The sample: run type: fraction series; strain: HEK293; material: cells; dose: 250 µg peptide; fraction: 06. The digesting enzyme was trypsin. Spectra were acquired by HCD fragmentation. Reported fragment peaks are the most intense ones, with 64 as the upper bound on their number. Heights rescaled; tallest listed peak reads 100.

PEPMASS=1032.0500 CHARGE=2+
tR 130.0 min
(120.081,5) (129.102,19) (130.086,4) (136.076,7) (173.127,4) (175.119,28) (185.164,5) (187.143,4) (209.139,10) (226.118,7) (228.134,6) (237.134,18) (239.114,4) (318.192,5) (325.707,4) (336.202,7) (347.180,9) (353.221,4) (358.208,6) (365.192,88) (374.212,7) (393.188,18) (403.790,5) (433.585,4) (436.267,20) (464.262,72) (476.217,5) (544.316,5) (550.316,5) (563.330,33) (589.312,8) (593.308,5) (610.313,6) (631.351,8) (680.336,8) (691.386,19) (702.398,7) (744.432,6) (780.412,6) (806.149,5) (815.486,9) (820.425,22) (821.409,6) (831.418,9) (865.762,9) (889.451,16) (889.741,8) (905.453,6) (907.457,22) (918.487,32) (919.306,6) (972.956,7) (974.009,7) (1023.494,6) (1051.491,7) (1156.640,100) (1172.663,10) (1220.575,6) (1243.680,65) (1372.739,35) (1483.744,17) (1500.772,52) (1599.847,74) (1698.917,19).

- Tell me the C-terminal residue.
  R, arginine.

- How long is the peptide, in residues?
  Residues: 19.

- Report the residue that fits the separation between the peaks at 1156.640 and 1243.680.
  Observed 87.040, residue mass 87.032, matched to serine (S).

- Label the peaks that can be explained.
  y1 +R 175.119; y3 +AQ 374.212; y5 +GL 544.316; y6 +S 631.351; y7 +L 744.432; y11 1156.640; y12 +S 1243.680; y13 +E 1372.739; y14 +Q 1500.772; y15 +V 1599.847; y16 +V 1698.917; y17++ +H 918.487; b2 +VQ 228.134; b3 +H 365.192; b4 +V 464.262; b5 +V 563.330; b6 +Q 691.386; b7 +E 820.425; b8 +S 907.457; y14-NH3 1483.744; y18-NH3++ 974.009; b3-H2O 347.180; b8-H2O 889.451; a4 436.267; int. HV-CO 209.139; int. HV 237.134; int. HVV 336.202; imm F 120.081

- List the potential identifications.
  VQHVVQESPPAFLSGLAQR
Est. probability: 0.99
Other candidates: none

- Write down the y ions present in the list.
  y1, y3, y5, y6, y7, y11, y12, y13, y14, y15, y16 and y17.

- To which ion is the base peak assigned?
  The peak at m/z 1156.640 is assigned to y11, which represents the last 11 residues (PPAFLSGLAQR), charge 1+.

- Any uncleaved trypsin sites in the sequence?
  The peptide contains none.

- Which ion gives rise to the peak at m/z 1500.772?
  The ion at m/z 1500.772 is y14, corresponding to the last 14 residues (QESPPAFLSGLAQR), charge 1+.